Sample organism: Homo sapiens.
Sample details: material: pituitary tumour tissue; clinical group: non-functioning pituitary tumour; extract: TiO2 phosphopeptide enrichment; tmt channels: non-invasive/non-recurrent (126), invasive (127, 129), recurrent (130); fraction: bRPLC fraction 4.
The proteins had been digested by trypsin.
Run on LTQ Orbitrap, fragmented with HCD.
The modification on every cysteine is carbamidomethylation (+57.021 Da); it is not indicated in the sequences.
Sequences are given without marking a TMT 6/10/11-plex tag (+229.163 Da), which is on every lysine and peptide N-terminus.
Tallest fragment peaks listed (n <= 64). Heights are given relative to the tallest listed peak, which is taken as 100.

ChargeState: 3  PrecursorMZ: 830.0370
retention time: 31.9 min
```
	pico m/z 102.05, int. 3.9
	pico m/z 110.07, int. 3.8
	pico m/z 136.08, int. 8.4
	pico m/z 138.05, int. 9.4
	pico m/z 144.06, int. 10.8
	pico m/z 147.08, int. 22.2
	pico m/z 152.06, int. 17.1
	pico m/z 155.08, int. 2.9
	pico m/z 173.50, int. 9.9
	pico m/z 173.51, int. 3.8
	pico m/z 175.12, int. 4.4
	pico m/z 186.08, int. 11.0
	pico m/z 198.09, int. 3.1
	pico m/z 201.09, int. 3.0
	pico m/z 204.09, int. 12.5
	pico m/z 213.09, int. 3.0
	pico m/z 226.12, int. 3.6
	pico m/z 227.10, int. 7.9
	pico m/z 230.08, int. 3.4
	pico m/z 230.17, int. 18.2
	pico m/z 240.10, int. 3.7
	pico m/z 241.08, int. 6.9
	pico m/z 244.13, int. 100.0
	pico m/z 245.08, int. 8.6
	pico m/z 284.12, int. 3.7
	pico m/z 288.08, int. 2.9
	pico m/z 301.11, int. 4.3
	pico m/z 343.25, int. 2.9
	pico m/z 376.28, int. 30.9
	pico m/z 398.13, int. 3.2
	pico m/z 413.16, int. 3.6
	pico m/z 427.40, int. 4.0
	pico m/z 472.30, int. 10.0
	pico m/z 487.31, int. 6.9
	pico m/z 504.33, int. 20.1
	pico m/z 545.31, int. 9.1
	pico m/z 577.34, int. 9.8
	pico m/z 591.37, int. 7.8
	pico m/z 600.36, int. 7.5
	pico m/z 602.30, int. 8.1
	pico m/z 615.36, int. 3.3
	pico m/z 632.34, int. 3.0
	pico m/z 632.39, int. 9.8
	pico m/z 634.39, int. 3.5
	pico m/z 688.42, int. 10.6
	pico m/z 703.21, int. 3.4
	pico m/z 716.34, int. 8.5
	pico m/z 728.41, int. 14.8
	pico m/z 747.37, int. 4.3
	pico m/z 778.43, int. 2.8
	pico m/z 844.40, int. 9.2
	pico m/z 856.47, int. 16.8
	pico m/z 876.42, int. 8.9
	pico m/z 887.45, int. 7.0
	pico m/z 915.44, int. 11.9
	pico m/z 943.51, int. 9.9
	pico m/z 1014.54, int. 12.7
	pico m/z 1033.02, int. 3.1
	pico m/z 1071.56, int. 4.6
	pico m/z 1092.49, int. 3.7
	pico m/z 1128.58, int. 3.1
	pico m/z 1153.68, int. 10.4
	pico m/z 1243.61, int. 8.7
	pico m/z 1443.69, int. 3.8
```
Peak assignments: y1 at 147.08, y2 at 244.13, b1 at 343.25, b2 at 472.30, b3 at 600.36, b4 at 728.41, b5 at 856.47, b6 at 943.51, b7 at 1014.54, b8 at 1071.56, b9 at 1128.58, b10 at 1243.61, b12 at 1443.69, y2-H2O at 226.12, y2-NH3 at 227.10, int GGD at 230.08, int GDD at 288.08, int AGGD at 301.11, imm E at 102.05, whole tag at 230.17
Likeliest peptide: LEQQQSAGGDAEGGGDDGDEVPQ
Confidence in the match: 99%
PTMs: only the fixed ones
Precursor error: +2.2 ppm
Cleavages seen: 13 of 22
Protein: Cytoskeleton-associated protein 5 (CKAP5, Q14008)
Position in protein: 242-264
Observed mass: 2487.089 Da
Cleavage: one end was not made by the enzyme